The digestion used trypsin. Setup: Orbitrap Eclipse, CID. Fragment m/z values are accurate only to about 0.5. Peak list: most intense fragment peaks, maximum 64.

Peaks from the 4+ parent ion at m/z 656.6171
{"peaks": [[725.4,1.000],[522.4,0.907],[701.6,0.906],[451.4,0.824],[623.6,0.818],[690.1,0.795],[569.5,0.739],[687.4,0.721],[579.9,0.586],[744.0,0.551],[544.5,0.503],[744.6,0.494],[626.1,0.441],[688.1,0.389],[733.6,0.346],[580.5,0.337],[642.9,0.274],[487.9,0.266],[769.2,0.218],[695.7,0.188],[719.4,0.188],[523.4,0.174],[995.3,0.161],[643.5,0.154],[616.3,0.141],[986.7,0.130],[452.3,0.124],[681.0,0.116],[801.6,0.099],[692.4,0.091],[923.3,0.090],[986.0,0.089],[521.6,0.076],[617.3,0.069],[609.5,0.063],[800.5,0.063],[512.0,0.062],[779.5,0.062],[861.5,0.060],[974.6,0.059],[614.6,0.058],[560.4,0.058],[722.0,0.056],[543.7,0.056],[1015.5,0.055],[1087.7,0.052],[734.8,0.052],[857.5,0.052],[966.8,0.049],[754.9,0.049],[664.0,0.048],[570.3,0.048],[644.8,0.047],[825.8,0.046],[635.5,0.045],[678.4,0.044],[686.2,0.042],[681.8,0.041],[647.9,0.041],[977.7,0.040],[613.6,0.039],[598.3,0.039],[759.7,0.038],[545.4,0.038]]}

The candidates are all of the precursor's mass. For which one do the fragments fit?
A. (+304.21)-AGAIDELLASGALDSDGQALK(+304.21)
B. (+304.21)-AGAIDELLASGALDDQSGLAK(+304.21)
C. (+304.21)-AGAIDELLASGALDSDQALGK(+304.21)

Answer B: (+304.21)-AGAIDELLASGALDDQSGLAK(+304.21).

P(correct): 0.99
Fragment annotation: {"y2": 522.4, "y1": 451.4, "b10++": 623.6, "y11++": 690.1, "y8++": 569.5, "b12++": 687.4, "b13++": 744.0, "y9++": 626.1, "y12++": 733.6, "b11-H2O++": 642.9, "b7++": 487.9, "y13++": 769.2, "y2 isotope": 523.4, "b18++ or y17-H2O++": 995.3, "y1 isotope": 452.3, "y11-H2O++": 681.0, "b14++": 801.6, "y4": 692.4, "b16++": 923.3, "b18-H2O++": 986.0, "y5": 779.5, "b6": 861.5, "b7": 974.6, "y3": 635.5}